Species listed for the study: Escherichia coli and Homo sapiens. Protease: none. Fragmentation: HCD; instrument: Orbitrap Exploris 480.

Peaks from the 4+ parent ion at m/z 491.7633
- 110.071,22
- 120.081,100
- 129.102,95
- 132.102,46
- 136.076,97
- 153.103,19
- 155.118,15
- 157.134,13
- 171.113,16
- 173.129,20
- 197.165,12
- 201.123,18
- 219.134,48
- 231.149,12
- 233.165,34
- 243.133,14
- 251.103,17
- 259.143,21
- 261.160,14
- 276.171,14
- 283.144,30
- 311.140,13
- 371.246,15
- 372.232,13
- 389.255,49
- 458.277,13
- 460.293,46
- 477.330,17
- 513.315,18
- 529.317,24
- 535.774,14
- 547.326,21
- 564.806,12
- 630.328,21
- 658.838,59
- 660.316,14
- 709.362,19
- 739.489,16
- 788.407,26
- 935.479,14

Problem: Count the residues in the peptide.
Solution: 17 residues long.

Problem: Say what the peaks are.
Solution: 132.102 y1 +L, 219.134 y2 +S, 564.806 y9 2+, 630.328 y10 2+ +M, 658.838 y11 2+ +G, 709.362 y12 2+ +T, 276.171 b2 +KF, 389.255 b3 +I, 460.293 b4 +A, 547.326 b5 +S, 201.123 y2-H2O, 259.143 b2-NH3, 371.246 b3-H2O, 372.232 b3-NH3, 529.317 b5-H2O, 233.165 int(FI-CO), 251.103 int(YS), 261.160 int(FI), 283.144 int(FY-CO), 311.140 int(FY), 120.081 imm F, 136.076 imm Y

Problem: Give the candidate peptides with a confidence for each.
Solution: KFIASTGMDRSLKFYSL (high)

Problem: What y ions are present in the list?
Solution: y1, y2, y9, y10, y11 and y12.

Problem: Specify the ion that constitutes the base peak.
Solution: What appears at m/z 120.081 is imm F, namely the immonium ion of phenylalanine.